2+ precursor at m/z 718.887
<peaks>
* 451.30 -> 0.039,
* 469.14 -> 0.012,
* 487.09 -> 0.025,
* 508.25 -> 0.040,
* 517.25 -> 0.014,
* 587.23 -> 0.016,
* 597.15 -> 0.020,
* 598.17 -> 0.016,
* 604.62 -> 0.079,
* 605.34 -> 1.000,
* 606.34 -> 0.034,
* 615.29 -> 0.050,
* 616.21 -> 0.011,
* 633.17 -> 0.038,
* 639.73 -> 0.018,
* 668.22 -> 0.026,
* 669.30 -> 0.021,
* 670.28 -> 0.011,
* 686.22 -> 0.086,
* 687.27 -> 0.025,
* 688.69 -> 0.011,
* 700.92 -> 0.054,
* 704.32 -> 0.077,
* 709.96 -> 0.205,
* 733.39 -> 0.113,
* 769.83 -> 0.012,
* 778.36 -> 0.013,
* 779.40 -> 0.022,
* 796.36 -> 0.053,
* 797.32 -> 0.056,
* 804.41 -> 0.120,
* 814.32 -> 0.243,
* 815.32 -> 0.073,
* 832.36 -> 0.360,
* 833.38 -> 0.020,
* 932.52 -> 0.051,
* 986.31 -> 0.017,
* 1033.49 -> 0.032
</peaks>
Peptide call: TGSSATQAQPGK[TMTpro] (prob. 99%)
Molecular formula: C53[13C]7H102N16[15N]2O22
Theoretical neutral mass: 1435.7592 Da
Intensity explained: 82%
Bonds covered: 8 of 11
Protein: Treacle protein (Tcof1, O08784)
Measured neutral mass: 1435.759 Da
Order not fixed by the main ion series: G2-A5
Peaks accounted for: 451.30 y1; 487.09 b6-H2O; 508.25 y2; 605.34 y3; 606.34 y3 M+1; 615.29 b7-H2O; 633.17 b7; 668.22 y11^2; 686.22 b8-H2O; 704.32 b8; 709.96 precursor-H2O^2; 733.39 y4; 804.41 y5; 814.32 b9-H2O; 832.36 b9; 833.38 b9 M+1; 932.52 y6; 1033.49 y7

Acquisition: Sample from Mus musculus. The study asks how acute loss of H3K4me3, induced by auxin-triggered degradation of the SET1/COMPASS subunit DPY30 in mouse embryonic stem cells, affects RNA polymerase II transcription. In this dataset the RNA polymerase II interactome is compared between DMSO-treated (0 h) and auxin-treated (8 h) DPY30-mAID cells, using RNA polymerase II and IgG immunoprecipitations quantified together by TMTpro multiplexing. Sample conditions: strain: E14 embryonic stem cells, DPY30-mAID; material: cells; extract: immunoprecipitate; mixed conditions: vehicle (DMSO) 0 h and auxin 8 h; anti-RNA polymerase II and IgG control pull-downs. The protease here was trypsin. These are CID spectra acquired on Orbitrap Fusion Lumos. Fragments were measured at unit resolution, so match them within 0.5 m/z.